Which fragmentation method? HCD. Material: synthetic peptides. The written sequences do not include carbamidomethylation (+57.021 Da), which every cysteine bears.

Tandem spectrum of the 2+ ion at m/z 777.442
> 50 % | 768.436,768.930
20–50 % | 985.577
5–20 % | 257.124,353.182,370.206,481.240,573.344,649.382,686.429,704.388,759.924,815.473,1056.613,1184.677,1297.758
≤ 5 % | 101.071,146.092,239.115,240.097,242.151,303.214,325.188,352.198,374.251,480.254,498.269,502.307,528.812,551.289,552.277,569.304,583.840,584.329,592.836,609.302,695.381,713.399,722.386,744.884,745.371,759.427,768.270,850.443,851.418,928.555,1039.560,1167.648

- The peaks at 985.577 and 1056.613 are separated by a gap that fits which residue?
  The spacing comes out at 71.036. That corresponds to alanine (A), residue mass 71.037.

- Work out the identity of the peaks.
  {"101.071": "a1", "239.115": "b2-H2O", "240.097": "b2-NH3", "242.151": "internal-QI", "257.124": "b2", "303.214": "y2", "352.198": "b3-H2O", "353.182": "b3-NH3", "370.206": "b3", "374.251": "y3", "480.254": "b4-H2O", "481.240": "b4-NH3", "498.269": "b4", "502.307": "y4", "528.812": "y10^2", "551.289": "b5-H2O", "552.277": "b5-NH3", "569.304": "b5", "573.344": "y5", "583.840": "y11-H2O^2", "584.329": "y11-NH3^2", "592.836": "y11^2", "609.302": "b6-NH3", "649.382": "y12^2", "686.429": "y6", "695.381": "b13-H2O^2", "704.388": "b13^2", "722.386": "b7-NH3", "768.436": "precursor-H2O^2", "768.930": "precursor-NH3^2", "815.473": "y7", "850.443": "b8-H2O", "851.418": "b8-NH3", "928.555": "y8", "985.577": "y9", "1056.613": "y10", "1167.648": "y11-NH3", "1184.677": "y11", "1297.758": "y12"}

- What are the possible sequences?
  #1 QQIQAGLELAQARK	99%

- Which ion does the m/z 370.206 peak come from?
  m/z 370.206 is due to b3, that is, the first 3 residues (QQI), charge 1+.

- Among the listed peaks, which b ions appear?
  b2, b3, b4, b5 and b13.